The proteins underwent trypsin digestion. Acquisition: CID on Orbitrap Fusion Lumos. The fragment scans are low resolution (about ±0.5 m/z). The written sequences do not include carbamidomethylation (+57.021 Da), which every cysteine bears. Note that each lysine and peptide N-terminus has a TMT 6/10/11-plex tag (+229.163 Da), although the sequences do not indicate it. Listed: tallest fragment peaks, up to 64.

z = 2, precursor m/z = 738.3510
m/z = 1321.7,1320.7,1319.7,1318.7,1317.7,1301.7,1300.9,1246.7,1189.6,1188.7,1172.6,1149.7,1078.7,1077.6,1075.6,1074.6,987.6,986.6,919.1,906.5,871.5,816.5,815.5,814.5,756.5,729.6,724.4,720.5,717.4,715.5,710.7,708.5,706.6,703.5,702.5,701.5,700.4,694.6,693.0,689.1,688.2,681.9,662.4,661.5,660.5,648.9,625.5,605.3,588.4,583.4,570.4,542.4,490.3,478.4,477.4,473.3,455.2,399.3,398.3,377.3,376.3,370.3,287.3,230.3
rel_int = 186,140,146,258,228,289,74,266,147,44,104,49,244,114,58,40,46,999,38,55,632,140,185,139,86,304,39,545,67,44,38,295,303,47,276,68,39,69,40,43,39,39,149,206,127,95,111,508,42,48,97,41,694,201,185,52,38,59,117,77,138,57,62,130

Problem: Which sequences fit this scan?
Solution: GPWWDDWER, very strong, 99%

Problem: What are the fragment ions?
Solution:
ion	m/z
y3-NH3	473.3
y3	490.3
a3	542.4
b3	570.4
y4-NH3	588.4
y4	605.3
y5	720.5
parent-H2O++	729.6
b4	756.5
b5	871.5
y6	906.5
b6	986.6
b6 isotope	987.6
y7-H2O	1074.6
y7-NH3	1075.6
b7	1172.6
y8	1189.6
b8	1301.7

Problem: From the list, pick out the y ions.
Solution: y3, y4, y5, y6 and y8.

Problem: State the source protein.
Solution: YLP motif-containing protein 1 (YLPM1, P49750), residues 1262 to 1270.

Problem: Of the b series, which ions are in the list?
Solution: b3, b4, b5, b6, b7 and b8.